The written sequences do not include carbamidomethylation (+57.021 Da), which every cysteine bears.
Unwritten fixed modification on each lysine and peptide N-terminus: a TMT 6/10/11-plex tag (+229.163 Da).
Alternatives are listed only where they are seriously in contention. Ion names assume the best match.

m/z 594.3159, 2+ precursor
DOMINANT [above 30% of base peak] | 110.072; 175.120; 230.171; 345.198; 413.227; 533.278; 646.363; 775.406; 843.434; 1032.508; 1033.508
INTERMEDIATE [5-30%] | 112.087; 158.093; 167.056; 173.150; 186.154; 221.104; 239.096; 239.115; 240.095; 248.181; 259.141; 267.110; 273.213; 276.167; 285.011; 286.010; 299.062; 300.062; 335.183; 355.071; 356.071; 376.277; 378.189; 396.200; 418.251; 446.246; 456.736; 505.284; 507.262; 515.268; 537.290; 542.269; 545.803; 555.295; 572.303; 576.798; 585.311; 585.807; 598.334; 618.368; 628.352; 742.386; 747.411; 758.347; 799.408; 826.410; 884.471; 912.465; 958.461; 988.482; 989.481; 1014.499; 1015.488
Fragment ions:
m/z 175.12: y1 +R
m/z 276.17: y2 +T
m/z 413.23: y3 +H
m/z 542.27: y4 +E
m/z 742.39: y6 +SL
m/z 843.43: y7 +T
m/z 345.20: b1 +N(deam)
m/z 446.25: b2 +T
m/z 533.28: b3 +S
m/z 646.36: b4 +L
m/z 775.41: b5 +E
m/z 912.47: b6 +H
m/z 456.74: b6++
m/z 507.26: b7++ +T
m/z 158.09: y1-NH3
m/z 259.14: y2-NH3
m/z 396.20: y3-NH3
m/z 826.41: y7-NH3
m/z 515.27: b3-H2O
m/z 628.35: b4-H2O
m/z 418.25: a2
m/z 505.28: a3
m/z 618.37: a4
m/z 747.41: a5
m/z 884.47: a6
m/z 585.31: p-H2O++
m/z 585.81: p-NH3++
m/z 221.10: internal-HT-H2O
m/z 239.12: internal-HT
m/z 267.11: internal-EH
m/z 110.07: H immonium
m/z 112.09: R-NH3 immonium
m/z 230.17: cleaved tag
Call: N(deam)TSLEHTR
Conf.: 0.99
Mods: deamidation on N1
Calculated mass: 1186.6145 Da
Share of listed intensity explained: 63%
Protein: Protein disulfide-isomerase TMX3 (Tmx3, Q8BXZ1)
Measured neutral mass: 1186.617 Da
Order taken from the database: none

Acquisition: Sample organism: Mus musculus.